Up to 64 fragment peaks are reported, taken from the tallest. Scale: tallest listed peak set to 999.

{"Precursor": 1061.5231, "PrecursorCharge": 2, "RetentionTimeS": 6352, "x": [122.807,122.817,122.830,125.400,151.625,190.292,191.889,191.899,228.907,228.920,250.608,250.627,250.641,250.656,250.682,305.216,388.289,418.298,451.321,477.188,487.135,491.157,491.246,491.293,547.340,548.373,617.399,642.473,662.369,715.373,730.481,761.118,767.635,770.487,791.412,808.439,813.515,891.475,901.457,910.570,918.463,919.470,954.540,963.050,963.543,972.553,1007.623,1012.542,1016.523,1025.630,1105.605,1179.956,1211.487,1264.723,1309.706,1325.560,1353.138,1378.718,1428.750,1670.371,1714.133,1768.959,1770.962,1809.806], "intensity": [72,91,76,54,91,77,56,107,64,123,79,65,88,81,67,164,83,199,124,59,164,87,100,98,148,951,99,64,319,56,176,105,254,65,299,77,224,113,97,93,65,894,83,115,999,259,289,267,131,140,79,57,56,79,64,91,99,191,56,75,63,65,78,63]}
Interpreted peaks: 305.216 = cleaved tag | 418.298 = b1 | 451.321 = y1 | 547.340 = b2 | 548.373 = y2 | 617.399 = y3-H3PO4 | 662.369 = b3 | 715.373 = y3 | 730.481 = y4-H3PO4 | 791.412 = b4 | 891.475 = a5 | 901.457 = b5-H2O | 919.470 = b5 | 1012.542 = precursor-H3PO4(2+) | 1016.523 = b6 | 1105.605 = y7-H3PO4 | 1309.706 = b9-H3PO4
Putative IDs:
  [TMTpro]-LEDEQPPT[Phospho]LS[Phospho]PK[TMTpro], probability 99%
Mods: a TMTpro tag on the N-terminus, phosphorylation on T8, phosphorylation on S10 and a TMTpro tag on K12; Theoretical neutral mass: 2121.0293 Da; Matched intensity: 43%; Backbone bonds with an ion: 9 of 11; Protein match: Calcium-activated potassium channel subunit alpha-1 (Kcnma1, Q08460); Protein positions: 702-713; Neutral mass: 2121.032 Da

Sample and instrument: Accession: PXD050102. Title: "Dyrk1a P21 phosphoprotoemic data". The biological material was derived from Mus musculus. The study characterises knock-in mice carrying a human autism-linked Dyrk1a frameshift mutation (I48K) and tests whether early chronic lithium treatment rescues their phenotypes. Whole-brain phospho-proteomes were compared between wild-type and mutant mice, vehicle- or lithium-treated, at postnatal day 21. Only two fraction runs are deposited, so each run likely holds several conditions. Recorded for this sample: material: whole brain; time: postnatal day 21; extract: phosphopeptide immunoaffinity enrichment. Enzyme: trypsin. The instrument was Orbitrap Fusion, and the fragmentation method was HCD.